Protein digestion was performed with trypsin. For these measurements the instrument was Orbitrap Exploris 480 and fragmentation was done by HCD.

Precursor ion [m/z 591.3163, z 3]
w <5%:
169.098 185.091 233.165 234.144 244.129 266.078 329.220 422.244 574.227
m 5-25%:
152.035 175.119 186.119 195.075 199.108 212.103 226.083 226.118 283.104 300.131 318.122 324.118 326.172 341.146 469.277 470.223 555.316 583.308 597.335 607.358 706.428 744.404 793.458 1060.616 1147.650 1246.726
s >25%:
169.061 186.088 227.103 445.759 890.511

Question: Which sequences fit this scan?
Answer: GQNPEVSGIPSVK[+57.0215]QFK
Reliability: 85%

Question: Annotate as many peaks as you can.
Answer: b(2)-NH3 (169.061); int PS (185.091); b(2) (186.088); int PE-CO (199.108); int NP (212.103); int VSG-H2O (226.118); int PE (227.103); int VSG (244.129); b(3)-NH3 (283.104); b(3) (300.131); int PEV (326.172); int NPE (341.146); y(3) (422.244); y(7)++ (445.759); int PSVK[+57.0215] (469.277); int PEVSG (470.223); int PEVSGI (583.308); int PSVK[+57.0215]Q (597.335); y(4) (607.358); y(5) (706.428); int PSVK[+57.0215]QF (744.404); y(6) (793.458); y(7) (890.511); y(9) (1060.616); y(10) (1147.650); y(11) (1246.726)

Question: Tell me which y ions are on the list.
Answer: y3, y4, y5, y6, y7, y9, y10 and y11.

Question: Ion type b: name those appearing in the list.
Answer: b2 and b3.

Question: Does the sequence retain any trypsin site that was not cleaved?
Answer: Zero.